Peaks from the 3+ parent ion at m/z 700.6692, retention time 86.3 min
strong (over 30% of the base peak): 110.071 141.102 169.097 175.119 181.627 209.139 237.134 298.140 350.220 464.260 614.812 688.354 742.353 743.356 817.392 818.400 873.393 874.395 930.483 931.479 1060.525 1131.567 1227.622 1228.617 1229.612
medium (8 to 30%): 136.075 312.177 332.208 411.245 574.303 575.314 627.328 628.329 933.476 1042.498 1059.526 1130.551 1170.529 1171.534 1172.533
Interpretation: HVINYDMPAEIENYVHR
Reliability: 0.99
Molecular formula: C93H138N26O28S
Calculated monoisotopic mass: 2098.9895 Da
Precursor mass error: -1.8 ppm
Bonds covered: 15 of 16
Cleavage: one end was not made by the enzyme
Stretches of unproven order: H1-V2
Annotated peaks: 110.07 immonium H, 136.08 immonium Y, 141.10 int. PA-CO, 169.10 int. PA, 175.12 y1, 209.14 a2, 237.13 b2, 298.14 int. PAE, 312.18 y2, 332.21 b3-H2O, 350.22 b3, 411.25 y3, 464.26 b4, 574.30 y4, 627.33 b5, 688.35 y5, 742.35 b6, 817.39 y6, 873.39 b7, 930.48 y7, 1042.50 y8-NH3, 1059.53 y8, 1130.55 y9, 1170.53 b10, 1171.53 b10 isotope, 1172.53 b10 2nd isotope, 1227.62 y10

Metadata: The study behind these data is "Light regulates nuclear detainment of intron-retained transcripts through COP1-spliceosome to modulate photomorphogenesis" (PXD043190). This one is from Arabidopsis thaliana. Peptides were generated by digestion with trypsin. Data were collected with HCD fragmentation on Orbitrap Fusion.